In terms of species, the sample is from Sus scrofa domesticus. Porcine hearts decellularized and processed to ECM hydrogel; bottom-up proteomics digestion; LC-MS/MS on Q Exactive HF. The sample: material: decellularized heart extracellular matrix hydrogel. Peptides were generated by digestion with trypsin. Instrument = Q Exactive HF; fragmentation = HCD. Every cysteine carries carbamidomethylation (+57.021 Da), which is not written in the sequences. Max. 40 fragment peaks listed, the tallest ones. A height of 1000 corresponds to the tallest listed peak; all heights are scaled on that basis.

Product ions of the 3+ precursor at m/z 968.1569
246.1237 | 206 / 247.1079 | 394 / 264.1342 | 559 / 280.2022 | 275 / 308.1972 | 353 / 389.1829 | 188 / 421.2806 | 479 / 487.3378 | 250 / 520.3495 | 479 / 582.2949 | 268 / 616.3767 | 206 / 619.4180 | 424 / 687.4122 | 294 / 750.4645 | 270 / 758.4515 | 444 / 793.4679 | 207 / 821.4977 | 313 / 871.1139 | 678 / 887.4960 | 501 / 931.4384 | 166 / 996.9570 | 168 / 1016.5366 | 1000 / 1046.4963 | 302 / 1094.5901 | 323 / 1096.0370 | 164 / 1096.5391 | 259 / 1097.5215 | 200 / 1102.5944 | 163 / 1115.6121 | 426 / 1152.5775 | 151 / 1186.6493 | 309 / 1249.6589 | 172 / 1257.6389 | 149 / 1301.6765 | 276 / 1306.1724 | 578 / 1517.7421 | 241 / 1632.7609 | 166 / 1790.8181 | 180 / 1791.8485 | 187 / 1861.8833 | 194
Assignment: QYPPILVVMASADSEDAVEEAAEALRK
Confidence in the match: 99%
Elemental formula: C126H204N32O44S; Theoretical neutral mass: 2901.4430 Da; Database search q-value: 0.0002; Observed mass: 2901.449 Da
Peak identities:
246.1237 | 206 [unassigned] / 247.1079 | 394 [unassigned] / 264.1342 | 559 [a(2)] / 280.2022 | 275 [unassigned] / 308.1972 | 353 [PPI internal] / 389.1829 | 188 [b(3)] / 421.2806 | 479 [PPIL internal] / 487.3378 | 250 [y(4)] / 520.3495 | 479 [PPILV internal] / 582.2949 | 268 [b(5)-NH3] / 616.3767 | 206 [y(5)] / 619.4180 | 424 [PPILVV internal] / 687.4122 | 294 [y(6)] / 750.4645 | 270 [unassigned] / 758.4515 | 444 [y(7)] / 793.4679 | 207 [b(7)-H2O] / 821.4977 | 313 [unassigned] / 871.1139 | 678 [y(25)+++] / 887.4960 | 501 [y(8)] / 931.4384 | 166 [y(18)++] / 996.9570 | 168 [y(19)++] / 1016.5366 | 1000 [y(9)] / 1046.4963 | 302 [y(20)++] / 1094.5901 | 323 [b(10)-H2O] / 1096.0370 | 164 [y(21)++] / 1096.5391 | 259 [y(21)++ 13C] / 1097.5215 | 200 [unassigned] / 1102.5944 | 163 [unassigned] / 1115.6121 | 426 [y(10)] / 1152.5775 | 151 [y(22)++] / 1186.6493 | 309 [y(11)] / 1249.6589 | 172 [unassigned] / 1257.6389 | 149 [y(24)++] / 1301.6765 | 276 [y(12)] / 1306.1724 | 578 [y(25)++] / 1517.7421 | 241 [y(14)] / 1632.7609 | 166 [y(15)] / 1790.8181 | 180 [y(17)] / 1791.8485 | 187 [unassigned] / 1861.8833 | 194 [y(18)]